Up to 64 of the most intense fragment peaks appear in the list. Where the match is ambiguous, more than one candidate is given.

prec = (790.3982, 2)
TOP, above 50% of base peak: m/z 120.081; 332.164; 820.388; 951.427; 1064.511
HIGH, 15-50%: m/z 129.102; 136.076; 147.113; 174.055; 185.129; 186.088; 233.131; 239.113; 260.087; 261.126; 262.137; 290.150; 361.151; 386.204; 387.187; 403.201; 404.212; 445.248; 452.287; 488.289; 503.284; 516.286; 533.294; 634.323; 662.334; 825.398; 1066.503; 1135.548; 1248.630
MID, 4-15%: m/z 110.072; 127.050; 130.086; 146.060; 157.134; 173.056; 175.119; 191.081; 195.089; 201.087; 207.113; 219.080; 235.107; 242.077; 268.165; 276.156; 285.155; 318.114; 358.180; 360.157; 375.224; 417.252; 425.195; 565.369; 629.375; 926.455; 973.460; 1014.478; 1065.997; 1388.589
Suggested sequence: LAM[+15.9949]LAIMGEMVQEK
Chance of being right: 0.99
Modified residues: oxidation on M3 | Calculated monoisotopic mass: 1578.7820 Da | Intensity explained: 60% | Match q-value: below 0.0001 | Protein match: Light harvesting complex protein (LHCP29, D7FPU8) | Location: 178-191 | Protein's organism: Ectocarpus siliculosus | Neutral mass: 1578.782 Da
Annotated peaks: y(1) (147.113), y(2) (276.156), y(3) (404.212), y(4) (503.284), y(5) (634.323), y(7) (820.388), y(8) (951.427), y(9) (1064.511), y(10) (1135.548), y(11) (1248.630), b(2) (185.129), b(3) (332.164), b(4) (445.248), b(5) (516.286), b(6) (629.375), y(1)-H2O (129.102), y(1)-NH3 (130.086), y(3)-H2O (386.204), y(3)-NH3 (387.187), b(3)-CH4SO (268.165), b(5)-CH4SO (452.287), b(6)-CH4SO (565.369), a(2) (157.134), a(4) (417.252), a(5) (488.289), AM[+15.9949] internal (219.080), M[+15.9949]L-CO internal (233.131), M[+15.9949]L internal (261.126), MGE internal (318.114), EMV internal (360.157), AM[+15.9949]LA internal (403.201)

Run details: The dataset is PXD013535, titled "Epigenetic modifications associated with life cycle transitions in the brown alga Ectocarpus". The sample analysed here came from Ectocarpus siliculosus. Conditions of this sample: strain: Ec32; material: histones from isolated nuclei; extract: acid-extracted histones, SDS-PAGE gel band, protease digest. The digesting enzyme was trypsin. Instrument: Q Exactive HF-X, HCD.